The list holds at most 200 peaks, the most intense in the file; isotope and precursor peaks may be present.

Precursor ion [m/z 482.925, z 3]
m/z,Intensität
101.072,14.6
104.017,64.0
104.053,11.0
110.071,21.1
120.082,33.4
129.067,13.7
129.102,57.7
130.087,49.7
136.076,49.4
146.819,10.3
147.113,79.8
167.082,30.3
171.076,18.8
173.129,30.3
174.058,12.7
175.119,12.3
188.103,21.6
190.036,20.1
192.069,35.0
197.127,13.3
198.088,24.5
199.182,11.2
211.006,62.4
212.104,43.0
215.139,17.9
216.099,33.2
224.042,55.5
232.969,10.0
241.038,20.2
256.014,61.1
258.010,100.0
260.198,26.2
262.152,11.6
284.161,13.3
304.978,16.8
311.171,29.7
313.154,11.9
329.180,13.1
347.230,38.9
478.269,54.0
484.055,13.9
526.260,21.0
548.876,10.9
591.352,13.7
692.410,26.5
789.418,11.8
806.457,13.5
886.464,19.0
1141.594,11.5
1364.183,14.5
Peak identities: 147.113 is y1+ +K | 260.198 is y2+ +I | 347.230 is y3+ +S | 478.269 is y4+ +M | 591.352 is y5+ +I | 692.410 is y6+ +T | 806.457 is y7+ +N | 216.099 is b2+ +QS | 329.180 is b3+ +I | 129.102 is y1-H2O+ | 130.087 is y1-NH3+ | 789.418 is y7-NH3+ | 886.464 is y8-NH3+ | 198.088 is b2-H2O+ | 311.171 is b3-H2O+ | 526.260 is b5-H2O+ | 101.072 is a1+ | 188.103 is a2+ | 313.154 is int(TNP) | 104.053 is immonium M
First choice: QSITNPNTIMSIK
Conf.: near certain, 99%
Runners-up: none found
Elemental formula: C61H107N17O21S; Taxon: Bacillus subtilis; Precursor neutral mass: 1445.753 Da; Residues whose order the peaks leave open: Q1-S2, T4-P6

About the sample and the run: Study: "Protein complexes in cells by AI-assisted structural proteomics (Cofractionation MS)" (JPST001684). The sample under study is from Bacillus subtilis subsp. subtilis str. 168. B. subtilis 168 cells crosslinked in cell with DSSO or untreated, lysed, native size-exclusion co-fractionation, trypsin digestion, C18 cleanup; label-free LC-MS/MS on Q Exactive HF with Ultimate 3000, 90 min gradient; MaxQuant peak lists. Conditions of this sample: strain: 168. The digest was prepared with trypsin.